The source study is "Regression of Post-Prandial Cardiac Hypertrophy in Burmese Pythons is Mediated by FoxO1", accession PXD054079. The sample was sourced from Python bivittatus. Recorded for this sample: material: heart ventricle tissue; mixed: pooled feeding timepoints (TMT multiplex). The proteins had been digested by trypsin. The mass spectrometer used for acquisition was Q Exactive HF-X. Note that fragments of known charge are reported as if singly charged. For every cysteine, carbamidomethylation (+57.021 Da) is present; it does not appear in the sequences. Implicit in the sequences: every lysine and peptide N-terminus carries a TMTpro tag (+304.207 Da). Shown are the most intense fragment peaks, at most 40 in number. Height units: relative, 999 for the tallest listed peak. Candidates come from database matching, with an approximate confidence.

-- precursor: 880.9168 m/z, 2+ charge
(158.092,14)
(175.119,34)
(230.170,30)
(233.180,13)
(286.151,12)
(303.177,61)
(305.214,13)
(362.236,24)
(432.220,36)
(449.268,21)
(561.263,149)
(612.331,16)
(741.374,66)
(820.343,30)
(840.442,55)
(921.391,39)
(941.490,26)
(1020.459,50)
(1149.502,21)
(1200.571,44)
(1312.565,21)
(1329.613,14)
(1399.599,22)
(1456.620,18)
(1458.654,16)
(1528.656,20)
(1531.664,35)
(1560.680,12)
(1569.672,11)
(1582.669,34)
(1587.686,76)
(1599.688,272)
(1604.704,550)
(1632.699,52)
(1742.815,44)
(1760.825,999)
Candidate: GSYEVTGSDEEAGR
Reliability: 99%
Not ruled out: none close
Modifications: only the fixed ones
Elemental formula: C66[13C]7H114N18[15N]2O30
Precursor mass error: +0.3 ppm
Explained intensity: 60%
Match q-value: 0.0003
Species: Python bivittatus
Precursor neutral mass: 1759.819 Da
Peaks accounted for: [(175.119, "y1+"), (303.177, "y3+"), (432.220, "y4+"), (561.263, "y5+"), (820.343, "y8+"), (921.391, "y9+"), (1020.459, "y10+"), (1149.502, "y11+"), (1312.565, "y12+"), (1399.599, "y13+"), (362.236, "b1+"), (449.268, "b2+"), (612.331, "b3+"), (741.374, "b4+"), (840.442, "b5+"), (941.490, "b6+"), (1200.571, "b9+"), (1329.613, "b10+"), (1458.654, "b11+"), (158.092, "y1-NH3+"), (286.151, "y3-NH3+"), (1760.825, "precursor+"), (305.214, "tag ion")]